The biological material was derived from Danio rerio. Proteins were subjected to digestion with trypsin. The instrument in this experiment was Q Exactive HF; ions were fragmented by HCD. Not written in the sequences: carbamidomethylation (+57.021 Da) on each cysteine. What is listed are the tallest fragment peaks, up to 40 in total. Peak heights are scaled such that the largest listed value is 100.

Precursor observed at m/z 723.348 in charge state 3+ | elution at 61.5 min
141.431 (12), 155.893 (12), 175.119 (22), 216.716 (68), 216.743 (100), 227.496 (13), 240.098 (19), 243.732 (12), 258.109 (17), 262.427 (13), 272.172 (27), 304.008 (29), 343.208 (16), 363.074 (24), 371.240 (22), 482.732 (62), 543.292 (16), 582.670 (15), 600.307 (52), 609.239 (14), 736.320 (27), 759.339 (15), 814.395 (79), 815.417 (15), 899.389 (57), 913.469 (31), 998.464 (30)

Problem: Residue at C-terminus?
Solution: Arginine (R)

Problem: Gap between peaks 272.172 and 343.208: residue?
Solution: The peaks are 71.036 apart, matching alanine (A) with residue mass 71.037.

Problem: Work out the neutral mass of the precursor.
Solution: It is 2167.022 Da, since (m/z − 1.00728) × 3 gives that value.

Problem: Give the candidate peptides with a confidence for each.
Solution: HPDADSLYVEQVDVGEAAPR (99%)

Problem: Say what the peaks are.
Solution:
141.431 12 ?
155.893 12 ?
175.119 22 y1
216.716 68 ?
216.743 100 ?
227.496 13 ?
240.098 19 EQ-18 internal
243.732 12 ?
258.109 17 EQ internal
262.427 13 ?
272.172 27 y2
304.008 29 ?
343.208 16 y3
363.074 24 ?
371.240 22 ?
482.732 62 ?
543.292 16 y5
582.670 15 ?
600.307 52 y6
609.239 14 ?
736.320 27 b7
759.339 15 ?
814.395 79 y8
815.417 15 ?
899.389 57 b8
913.469 31 y9
998.464 30 b9

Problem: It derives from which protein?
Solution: Aminoacyl tRNA synthase complex-interacting multifunctional protein 1a (aimp1a, Q0P3U2), residues 171 to 190.